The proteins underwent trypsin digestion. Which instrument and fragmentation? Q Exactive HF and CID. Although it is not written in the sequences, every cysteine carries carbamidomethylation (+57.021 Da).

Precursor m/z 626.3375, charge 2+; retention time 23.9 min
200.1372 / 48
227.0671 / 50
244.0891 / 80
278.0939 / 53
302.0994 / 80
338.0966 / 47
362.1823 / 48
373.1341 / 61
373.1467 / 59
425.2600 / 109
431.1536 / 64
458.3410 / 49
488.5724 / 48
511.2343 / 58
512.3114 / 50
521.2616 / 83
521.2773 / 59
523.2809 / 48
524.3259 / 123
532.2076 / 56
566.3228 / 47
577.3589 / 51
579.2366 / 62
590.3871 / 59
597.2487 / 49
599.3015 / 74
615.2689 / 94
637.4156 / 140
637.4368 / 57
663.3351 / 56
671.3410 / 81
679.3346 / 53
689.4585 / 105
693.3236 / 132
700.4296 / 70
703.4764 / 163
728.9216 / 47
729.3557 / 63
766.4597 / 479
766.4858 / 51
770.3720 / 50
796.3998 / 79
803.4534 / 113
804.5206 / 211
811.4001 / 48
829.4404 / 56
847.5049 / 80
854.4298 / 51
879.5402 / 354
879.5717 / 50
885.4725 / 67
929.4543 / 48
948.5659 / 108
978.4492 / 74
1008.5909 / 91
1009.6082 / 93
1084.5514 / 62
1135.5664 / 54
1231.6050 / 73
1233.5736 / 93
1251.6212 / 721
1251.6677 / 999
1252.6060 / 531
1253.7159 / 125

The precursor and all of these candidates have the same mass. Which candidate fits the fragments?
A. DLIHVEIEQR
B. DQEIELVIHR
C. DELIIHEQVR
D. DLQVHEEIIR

Option: B; peptide: DQEIELVIHR.

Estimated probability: 99%
Peak annotations: 227.0671 (b2-NH3) | 244.0891 (b2) | 373.1341 (b3) | 425.2600 (y3) | 524.3259 (y4) | 597.2487 (b5-H2O) | 615.2689 (b5) | 637.4156 (y5) | 766.4597 (y6) | 879.5402 (y7) | 1008.5909 (y8) | 1251.6677 (precursor)